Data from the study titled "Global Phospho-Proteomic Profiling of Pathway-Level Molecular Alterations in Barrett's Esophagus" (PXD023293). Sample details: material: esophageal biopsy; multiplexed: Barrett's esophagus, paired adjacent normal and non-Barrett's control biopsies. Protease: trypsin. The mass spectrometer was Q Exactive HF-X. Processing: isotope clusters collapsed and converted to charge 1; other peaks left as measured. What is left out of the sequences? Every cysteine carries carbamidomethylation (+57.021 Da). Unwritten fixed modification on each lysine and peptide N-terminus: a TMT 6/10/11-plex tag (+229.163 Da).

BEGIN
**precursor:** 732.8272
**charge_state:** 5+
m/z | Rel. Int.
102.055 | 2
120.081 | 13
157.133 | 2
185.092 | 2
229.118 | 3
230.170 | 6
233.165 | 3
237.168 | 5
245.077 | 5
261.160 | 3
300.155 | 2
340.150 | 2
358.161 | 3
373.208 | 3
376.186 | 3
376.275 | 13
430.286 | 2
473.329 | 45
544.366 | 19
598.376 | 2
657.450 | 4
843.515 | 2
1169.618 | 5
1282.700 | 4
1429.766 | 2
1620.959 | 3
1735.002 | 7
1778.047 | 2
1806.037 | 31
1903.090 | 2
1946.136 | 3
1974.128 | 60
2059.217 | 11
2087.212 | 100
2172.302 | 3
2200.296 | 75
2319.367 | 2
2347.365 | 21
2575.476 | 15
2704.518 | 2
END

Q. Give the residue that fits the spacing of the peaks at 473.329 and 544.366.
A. Measured gap 71.037 versus residue mass 71.037: a match to alanine (A).

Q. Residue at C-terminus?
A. Lysine, K.

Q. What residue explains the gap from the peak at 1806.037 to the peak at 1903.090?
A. Delta = 97.053; match: proline (P) (residue mass 97.053).

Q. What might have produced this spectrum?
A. {"KAFEEAEKNAPAIIFIDELDAIAPK": "99%"}

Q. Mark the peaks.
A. [(2087.212, "b_13"), (2200.296, "b_14"), (1974.128, "b_12"), (473.329, "y_2"), (1806.037, "b_10"), (2347.365, "b_15"), (544.366, "y_3"), (2575.476, "b_17"), (376.275, "y_1"), (120.081, "imm. F"), (2059.217, "a_13"), (1735.002, "b_9"), (230.170, "cleaved tag"), (237.168, "y_2(2+)"), (245.077, "internal DE"), (657.450, "y_4"), (1946.136, "a_12"), (376.186, "internal FID"), (229.118, "internal ID"), (233.165, "internal IF-CO"), (261.160, "internal IF"), (358.161, "internal IDE"), (2172.302, "a_14"), (1620.959, "b_8"), (102.055, "imm. E"), (1903.090, "b_11"), (2319.367, "a_15"), (1778.047, "a_10"), (2704.518, "b_18"), (843.515, "y_6"), (340.150, "internal IDE-H2O"), (300.155, "internal LDA")]

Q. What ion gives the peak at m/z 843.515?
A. mz=843.515; ion=y_6; description=the last 6 residues (DAIAPK), charge 1+

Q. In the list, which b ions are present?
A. b8, b9, b10, b11, b12, b13, b14, b15, b17 and b18.

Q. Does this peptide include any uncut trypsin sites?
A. The missed-cleavage count is 2, with no cut after K1 and K8.